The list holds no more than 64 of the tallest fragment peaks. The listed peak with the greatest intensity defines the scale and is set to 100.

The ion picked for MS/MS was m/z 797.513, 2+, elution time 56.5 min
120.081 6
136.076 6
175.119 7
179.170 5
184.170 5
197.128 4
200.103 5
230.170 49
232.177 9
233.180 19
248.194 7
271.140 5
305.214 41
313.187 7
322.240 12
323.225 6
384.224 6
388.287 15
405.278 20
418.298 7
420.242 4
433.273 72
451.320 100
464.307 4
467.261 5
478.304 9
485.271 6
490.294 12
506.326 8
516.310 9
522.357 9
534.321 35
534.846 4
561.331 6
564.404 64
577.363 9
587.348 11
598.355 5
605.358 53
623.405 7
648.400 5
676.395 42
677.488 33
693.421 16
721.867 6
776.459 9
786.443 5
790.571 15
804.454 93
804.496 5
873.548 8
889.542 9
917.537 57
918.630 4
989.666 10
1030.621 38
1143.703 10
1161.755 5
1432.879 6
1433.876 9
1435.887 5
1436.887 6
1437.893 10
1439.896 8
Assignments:
mz,ion
451.320,y1 +K[TMTpro]
564.404,y2 +L
677.488,y3 +I
790.571,y4 +L
918.630,y5 +Q
989.666,y6 +A
1161.755,y8 +TA
433.273,b1 +[TMTpro]-Q
534.321,b2 +T
605.358,b3 +A
676.395,b4 +A
804.454,b5 +Q
917.537,b6 +L
1030.621,b7 +I
1143.703,b8 +L
516.310,b2-H2O
587.348,b3-H2O
786.443,b5-H2O
405.278,a1
506.326,a2
577.363,a3
648.400,a4
776.459,a5
889.542,a6
200.103,internal-AQ
271.140,internal-AAQ
313.187,internal-AQL
384.224,internal-AAQL
305.214,tag ion
ID: [TMTpro]-QTAAQLILK[TMTpro] - 0.99
Mods: a TMTpro tag on the N-terminus and a TMTpro tag on K9 | Molecular formula: C60[13C]14H130N14[15N]4O19 | Matched intensity: 72% | From protein: Core histone macro-H2A.1 (Macroh2a1, Q02874) | Protein positions: 320-328 | Measured neutral mass: 1593.011 Da

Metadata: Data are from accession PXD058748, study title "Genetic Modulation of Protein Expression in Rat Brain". Organism of origin: Rattus norvegicus. The sample: material: whole brain. The digestion used trypsin. Fragment spectra were generated by HCD and measured on Orbitrap Fusion.